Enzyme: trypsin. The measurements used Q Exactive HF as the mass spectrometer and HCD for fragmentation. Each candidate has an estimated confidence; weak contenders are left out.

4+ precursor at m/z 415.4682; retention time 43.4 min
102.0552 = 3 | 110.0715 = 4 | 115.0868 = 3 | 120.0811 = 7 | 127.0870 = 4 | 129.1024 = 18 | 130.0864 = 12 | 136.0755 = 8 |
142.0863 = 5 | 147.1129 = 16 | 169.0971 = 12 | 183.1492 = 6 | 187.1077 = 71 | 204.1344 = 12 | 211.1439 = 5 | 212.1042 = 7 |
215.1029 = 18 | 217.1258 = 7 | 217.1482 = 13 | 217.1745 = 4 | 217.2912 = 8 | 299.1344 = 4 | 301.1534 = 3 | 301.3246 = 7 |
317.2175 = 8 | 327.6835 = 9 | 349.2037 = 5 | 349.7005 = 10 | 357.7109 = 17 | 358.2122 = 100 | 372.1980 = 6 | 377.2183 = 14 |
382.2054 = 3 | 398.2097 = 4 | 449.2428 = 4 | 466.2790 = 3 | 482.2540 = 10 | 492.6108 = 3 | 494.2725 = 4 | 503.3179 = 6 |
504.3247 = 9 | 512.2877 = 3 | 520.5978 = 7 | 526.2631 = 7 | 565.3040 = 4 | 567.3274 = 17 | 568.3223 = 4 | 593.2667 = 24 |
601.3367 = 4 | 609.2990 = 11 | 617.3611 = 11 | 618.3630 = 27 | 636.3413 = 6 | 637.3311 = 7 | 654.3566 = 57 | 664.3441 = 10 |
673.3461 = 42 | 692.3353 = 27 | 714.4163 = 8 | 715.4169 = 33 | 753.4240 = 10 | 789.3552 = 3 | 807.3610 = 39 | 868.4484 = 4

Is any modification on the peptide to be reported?
No, none.

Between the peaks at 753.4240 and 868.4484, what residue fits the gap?
Gap: 115.0244 | Match: aspartate (D) | Residue mass: 115.0269

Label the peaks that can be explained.
y1 = 147.1129 | y3 = 466.2790 | y4 = 567.3274 | y5 = 654.3566 | y5++ = 327.6835 | y6 = 753.4240 | y6++ = 377.2183 | y7 = 868.4484 | y11++ = 673.3461 | y12+++ = 482.2540 | y13+++ = 520.5978 | b2 = 215.1029 | y1-H2O = 129.1024 | y1-NH3 = 130.0864 | y3-NH3 = 449.2428 | y5-H2O = 636.3413 | y5-NH3 = 637.3311 | y11-H2O++ = 664.3441 | a2 = 187.1077 | immonium Y = 136.0755

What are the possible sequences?
VDVGRYTDVSTRYK [99%]
Another precursor seems to contribute: LPNSVLGK/2 at m/z 414.25, with y2 = 204.1344 | b2 = 211.1439 | y3 = 317.2175 | y5 = 503.3179 | y6 = 617.3611 | y7 = 714.4163